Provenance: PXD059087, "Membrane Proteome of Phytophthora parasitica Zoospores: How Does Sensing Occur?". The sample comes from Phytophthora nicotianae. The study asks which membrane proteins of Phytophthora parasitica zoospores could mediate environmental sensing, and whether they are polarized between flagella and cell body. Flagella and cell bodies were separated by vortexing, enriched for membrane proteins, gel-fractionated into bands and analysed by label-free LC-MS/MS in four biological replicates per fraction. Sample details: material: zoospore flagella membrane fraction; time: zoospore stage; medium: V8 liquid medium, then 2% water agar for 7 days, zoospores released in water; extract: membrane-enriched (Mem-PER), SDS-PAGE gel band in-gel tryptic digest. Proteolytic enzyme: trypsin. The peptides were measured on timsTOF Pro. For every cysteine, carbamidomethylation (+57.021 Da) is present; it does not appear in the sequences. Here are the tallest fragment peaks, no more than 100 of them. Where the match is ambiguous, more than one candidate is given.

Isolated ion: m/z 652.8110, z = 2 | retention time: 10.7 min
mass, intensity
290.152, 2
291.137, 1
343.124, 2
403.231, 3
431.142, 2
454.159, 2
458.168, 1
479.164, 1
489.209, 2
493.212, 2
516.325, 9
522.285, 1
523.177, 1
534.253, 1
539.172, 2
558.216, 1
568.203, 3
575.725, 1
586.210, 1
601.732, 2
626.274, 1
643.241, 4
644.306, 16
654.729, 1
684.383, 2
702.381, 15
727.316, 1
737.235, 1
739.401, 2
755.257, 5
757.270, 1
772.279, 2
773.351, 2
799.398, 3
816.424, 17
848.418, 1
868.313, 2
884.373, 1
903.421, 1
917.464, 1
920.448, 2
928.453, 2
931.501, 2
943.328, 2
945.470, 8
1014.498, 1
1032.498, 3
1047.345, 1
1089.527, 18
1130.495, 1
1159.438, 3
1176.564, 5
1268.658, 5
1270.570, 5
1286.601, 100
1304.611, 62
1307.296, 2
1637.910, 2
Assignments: 1304.61: p, 1089.53: y10, 816.42: y7, 644.31: p-NH3++, 702.38: y6, 945.47: y8, 1176.56: y11, 643.24: b7-NH3, 403.23: y3, 799.40: y7-NH3, 1032.50: y9, 772.28: b8-NH3, 928.45: y8-NH3, 343.12: b4-NH3, 586.21: b6-NH3, 1014.50: y9-H2O, 1130.50: b11, 884.37: b9-H2O
Rank 1: QSGSENGELIDR
Probability: 0.99
Error: +5.4 ppm | Backbone bonds with an ion: 8 of 11 | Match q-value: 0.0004 | Species: Phytophthora nicotianae | Precursor neutral mass: 1303.607 Da | Order taken from the database: G7-L9, I10-D11